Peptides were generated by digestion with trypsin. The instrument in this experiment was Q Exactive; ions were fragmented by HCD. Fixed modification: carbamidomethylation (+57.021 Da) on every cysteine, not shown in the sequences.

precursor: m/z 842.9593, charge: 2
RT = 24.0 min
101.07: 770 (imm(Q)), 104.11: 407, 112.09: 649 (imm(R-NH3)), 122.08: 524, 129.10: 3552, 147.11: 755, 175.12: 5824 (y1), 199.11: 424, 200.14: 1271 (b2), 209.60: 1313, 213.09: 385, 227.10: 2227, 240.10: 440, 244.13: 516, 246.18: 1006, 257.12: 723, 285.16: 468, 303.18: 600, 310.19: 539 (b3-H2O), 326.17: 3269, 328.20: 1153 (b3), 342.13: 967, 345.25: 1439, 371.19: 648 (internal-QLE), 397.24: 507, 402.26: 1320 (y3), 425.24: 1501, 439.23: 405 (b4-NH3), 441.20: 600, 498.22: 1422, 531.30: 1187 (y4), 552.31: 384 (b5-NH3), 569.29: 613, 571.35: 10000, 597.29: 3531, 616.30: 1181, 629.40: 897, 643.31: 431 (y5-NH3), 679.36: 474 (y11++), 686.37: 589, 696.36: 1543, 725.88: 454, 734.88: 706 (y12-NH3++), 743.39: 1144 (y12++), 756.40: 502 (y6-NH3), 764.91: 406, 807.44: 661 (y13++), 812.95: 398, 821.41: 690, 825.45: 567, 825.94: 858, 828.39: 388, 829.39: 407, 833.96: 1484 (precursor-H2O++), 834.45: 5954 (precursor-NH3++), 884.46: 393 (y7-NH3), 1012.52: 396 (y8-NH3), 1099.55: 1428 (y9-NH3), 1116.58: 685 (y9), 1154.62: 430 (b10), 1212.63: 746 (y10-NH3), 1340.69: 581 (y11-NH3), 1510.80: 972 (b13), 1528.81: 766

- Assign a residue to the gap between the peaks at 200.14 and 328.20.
  The separation is 128.06, consistent with glutamine (Q) at residue mass 128.06.

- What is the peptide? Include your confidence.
  AKQQLSQQLEEARR
Confidence: 99%